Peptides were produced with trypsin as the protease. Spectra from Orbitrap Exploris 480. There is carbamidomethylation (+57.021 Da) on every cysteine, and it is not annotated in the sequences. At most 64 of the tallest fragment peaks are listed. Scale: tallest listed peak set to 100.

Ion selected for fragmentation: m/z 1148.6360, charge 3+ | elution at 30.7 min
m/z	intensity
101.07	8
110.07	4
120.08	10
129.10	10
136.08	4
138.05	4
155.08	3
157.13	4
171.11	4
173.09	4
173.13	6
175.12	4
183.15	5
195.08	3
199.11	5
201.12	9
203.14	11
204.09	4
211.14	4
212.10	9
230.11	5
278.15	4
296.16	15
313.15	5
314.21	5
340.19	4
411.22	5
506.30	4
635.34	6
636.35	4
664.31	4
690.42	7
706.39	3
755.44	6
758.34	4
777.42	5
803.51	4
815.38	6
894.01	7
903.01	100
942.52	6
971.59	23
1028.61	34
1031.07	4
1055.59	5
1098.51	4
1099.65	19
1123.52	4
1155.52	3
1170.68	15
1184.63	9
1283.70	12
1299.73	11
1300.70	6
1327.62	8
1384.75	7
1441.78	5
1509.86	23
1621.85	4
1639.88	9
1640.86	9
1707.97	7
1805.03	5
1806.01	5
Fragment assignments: 175.12 = y1 +R | 690.42 = y6 | 803.51 = y7 +L | 971.59 = y9 +PA | 1028.61 = y10 +G | 1099.65 = y11 +A | 1170.68 = y12 +A | 1299.73 = y13 +E | 1509.86 = y15 +PL | 755.44 = y15^2 | 1707.97 = y17 +PT | 1805.03 = y18 +P | 903.01 = y18^2 | 942.52 = b8 | 1055.59 = b9 +L | 1184.63 = b10 +E | 1283.70 = b11 +V | 1384.75 = b12 +T | 1441.78 = b13 +G | 1639.88 = b15 +PT | 506.30 = y10-NH3^2 | 894.01 = y18-H2O^2 | 1300.70 = y26-NH3^2 | 1621.85 = b15-H2O | 155.08 = GP internal | 171.11 = PT-CO internal | 173.13 = VT-CO internal | 183.15 = PL-CO internal | 199.11 = PT internal | 201.12 = VT internal | 211.14 = PL internal | 278.15 = PTP-H2O internal | 296.16 = PTP internal | 314.21 = LSL internal | 340.19 = PLE internal | 411.22 = PLEA internal | 635.34 = PPTPLE internal
Likeliest peptide: LKELTLEDLEVTGPTPPTPLEAAGPALTTLSLR, 0.99
Mods: none
Theoretical neutral mass: 3442.8811 Da
Mass error: +1.5 ppm
Explained intensity: 74%
Measured neutral mass: 3442.886 Da
Residues the ladder does not order: L1-D8, P14-T15, P17-T18, P19-L20, P25-A26, T28-L32